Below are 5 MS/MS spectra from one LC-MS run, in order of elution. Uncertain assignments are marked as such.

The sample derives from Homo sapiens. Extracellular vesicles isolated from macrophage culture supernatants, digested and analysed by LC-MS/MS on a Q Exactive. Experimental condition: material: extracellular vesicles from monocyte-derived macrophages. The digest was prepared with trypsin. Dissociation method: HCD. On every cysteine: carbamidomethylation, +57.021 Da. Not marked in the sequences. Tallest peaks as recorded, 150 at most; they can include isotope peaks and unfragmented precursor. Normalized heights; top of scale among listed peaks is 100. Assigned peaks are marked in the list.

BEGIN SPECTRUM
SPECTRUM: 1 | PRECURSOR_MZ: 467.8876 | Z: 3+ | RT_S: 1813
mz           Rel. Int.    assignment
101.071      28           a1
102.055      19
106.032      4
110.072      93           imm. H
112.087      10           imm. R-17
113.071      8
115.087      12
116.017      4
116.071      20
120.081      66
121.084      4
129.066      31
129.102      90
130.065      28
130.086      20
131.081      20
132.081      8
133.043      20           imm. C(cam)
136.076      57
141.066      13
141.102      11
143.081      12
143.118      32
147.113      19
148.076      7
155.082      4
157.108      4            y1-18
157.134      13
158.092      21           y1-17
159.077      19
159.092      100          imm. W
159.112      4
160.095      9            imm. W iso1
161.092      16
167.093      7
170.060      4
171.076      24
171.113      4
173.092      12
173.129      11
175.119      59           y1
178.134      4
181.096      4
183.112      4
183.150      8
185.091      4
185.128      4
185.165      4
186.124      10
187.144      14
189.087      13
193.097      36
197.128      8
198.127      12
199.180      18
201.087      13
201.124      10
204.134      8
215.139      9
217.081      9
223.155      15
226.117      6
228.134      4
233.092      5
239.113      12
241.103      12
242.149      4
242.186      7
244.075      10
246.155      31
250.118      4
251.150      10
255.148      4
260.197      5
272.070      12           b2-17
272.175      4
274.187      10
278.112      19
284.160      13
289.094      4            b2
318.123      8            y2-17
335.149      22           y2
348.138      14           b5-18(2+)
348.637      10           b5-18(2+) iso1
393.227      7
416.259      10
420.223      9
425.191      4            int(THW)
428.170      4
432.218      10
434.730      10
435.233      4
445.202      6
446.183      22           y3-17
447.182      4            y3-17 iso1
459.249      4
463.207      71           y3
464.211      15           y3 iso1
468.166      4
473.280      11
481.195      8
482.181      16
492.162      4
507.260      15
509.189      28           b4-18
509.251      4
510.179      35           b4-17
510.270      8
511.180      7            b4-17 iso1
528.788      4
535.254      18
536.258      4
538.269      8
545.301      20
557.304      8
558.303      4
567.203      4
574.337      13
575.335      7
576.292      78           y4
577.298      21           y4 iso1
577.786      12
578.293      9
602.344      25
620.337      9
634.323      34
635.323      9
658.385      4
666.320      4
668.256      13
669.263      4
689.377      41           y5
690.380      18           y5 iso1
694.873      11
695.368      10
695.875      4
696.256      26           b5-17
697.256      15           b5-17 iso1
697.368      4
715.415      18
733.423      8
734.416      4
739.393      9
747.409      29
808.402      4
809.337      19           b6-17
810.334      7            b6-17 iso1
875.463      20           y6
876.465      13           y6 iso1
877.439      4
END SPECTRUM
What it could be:
1. QCTHWLIQCR (confident)
PTMs: only the fixed ones; Protein match: Proto-oncogene vav (VAV1, P15498)

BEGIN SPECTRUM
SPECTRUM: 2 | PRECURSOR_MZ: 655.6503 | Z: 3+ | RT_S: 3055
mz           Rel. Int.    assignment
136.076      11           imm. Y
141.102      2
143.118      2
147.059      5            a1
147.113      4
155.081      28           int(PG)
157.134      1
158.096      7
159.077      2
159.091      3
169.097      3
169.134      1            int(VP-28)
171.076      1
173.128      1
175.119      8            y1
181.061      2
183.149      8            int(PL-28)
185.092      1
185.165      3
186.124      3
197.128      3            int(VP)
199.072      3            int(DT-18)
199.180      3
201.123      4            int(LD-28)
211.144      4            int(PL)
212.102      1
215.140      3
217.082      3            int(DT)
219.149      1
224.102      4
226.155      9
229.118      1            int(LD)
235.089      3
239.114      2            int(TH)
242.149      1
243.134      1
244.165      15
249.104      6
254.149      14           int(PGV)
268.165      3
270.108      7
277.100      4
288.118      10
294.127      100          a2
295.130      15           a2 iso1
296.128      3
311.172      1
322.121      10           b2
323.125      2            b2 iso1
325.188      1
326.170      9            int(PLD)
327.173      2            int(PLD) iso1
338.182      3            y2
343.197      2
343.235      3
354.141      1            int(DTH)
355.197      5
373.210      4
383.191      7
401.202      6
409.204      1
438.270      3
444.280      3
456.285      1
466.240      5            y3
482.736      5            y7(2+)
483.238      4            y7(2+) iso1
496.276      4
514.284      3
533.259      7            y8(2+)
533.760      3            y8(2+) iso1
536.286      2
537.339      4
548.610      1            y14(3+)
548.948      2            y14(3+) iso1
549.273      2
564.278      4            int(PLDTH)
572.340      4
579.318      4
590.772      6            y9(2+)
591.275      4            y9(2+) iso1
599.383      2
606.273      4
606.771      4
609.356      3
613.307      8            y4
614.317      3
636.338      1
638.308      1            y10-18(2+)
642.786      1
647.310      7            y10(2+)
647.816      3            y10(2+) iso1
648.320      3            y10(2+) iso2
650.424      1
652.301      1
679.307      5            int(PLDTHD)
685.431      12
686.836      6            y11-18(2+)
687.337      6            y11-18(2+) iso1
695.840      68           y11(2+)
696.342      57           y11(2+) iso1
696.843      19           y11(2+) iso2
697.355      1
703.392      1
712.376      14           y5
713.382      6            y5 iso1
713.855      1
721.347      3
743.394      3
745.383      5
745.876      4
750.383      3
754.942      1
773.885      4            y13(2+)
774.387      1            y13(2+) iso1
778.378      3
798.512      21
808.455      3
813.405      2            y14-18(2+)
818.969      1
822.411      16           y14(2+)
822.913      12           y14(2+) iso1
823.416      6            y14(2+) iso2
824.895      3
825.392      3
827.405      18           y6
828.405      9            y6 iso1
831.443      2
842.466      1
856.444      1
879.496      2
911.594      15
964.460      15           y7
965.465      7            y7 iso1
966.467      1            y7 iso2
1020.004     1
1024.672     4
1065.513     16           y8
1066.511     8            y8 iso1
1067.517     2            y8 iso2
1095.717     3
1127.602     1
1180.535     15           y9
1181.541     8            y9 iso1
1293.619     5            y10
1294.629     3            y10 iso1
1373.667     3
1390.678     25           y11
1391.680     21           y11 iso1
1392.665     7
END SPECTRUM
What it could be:
1. (carb)-MFPGVPLDTHDVFQYR (confident)
PTMs: carbamylation on the N-terminus; Protein match: Matrix metalloproteinase-9 (MMP9, P14780)

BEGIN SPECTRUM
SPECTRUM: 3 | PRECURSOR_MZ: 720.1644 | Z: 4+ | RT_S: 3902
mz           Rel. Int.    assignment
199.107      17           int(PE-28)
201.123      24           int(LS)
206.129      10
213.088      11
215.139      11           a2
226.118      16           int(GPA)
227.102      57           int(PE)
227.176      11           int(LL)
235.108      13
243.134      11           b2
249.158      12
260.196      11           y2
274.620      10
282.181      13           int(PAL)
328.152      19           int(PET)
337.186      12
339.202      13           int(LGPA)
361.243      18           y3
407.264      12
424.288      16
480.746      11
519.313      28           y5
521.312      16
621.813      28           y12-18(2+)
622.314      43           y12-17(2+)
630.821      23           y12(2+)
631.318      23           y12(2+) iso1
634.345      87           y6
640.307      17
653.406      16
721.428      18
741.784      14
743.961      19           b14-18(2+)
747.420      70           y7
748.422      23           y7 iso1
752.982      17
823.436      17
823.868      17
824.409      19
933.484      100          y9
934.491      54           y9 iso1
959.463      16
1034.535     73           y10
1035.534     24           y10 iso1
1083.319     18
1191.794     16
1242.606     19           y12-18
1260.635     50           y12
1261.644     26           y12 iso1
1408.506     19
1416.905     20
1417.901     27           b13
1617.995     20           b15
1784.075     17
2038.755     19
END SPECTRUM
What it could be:
1. (ac)-SLGPALLLLQKQLSLPETGELDSATLK (fairly confident)
PTMs: acetylation on the N-terminus; Protein match: Matrix metalloproteinase-9 (MMP9, P14780)

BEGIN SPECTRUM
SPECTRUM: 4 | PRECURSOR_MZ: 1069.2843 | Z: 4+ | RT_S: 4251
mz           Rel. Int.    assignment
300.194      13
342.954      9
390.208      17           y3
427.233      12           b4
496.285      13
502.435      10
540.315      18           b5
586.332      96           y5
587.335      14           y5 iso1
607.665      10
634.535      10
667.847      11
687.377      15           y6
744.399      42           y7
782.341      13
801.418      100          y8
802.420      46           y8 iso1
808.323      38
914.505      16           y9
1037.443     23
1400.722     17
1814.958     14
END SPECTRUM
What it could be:
1. QGQIIYNWQGAQSTQDEVAASAILTAQLDEELGGTPVQSR isolated at M+1 (tentative)

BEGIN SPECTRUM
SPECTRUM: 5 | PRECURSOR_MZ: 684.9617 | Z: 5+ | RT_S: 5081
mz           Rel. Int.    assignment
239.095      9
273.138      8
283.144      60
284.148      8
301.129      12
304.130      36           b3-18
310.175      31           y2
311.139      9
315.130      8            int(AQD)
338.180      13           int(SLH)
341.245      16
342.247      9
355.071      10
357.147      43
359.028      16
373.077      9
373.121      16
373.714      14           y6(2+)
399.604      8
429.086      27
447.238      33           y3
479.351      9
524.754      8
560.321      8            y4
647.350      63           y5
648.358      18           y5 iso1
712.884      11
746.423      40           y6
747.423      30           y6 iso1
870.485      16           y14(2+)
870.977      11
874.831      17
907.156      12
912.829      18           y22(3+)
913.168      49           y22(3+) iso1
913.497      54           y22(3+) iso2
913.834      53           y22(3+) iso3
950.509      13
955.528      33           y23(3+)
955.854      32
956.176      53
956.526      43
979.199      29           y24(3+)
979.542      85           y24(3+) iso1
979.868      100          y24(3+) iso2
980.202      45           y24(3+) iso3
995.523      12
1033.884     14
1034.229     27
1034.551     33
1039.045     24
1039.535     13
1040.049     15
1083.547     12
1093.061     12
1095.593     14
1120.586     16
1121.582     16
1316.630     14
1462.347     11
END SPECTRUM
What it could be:
1. SSFYAQDALRLWEIIYRYVEGIVSLHYK isolated at M+1 (fairly confident)
PTMs: none; Protein match: Polyunsaturated fatty acid lipoxygenase ALOX15 (ALOX15, P16050)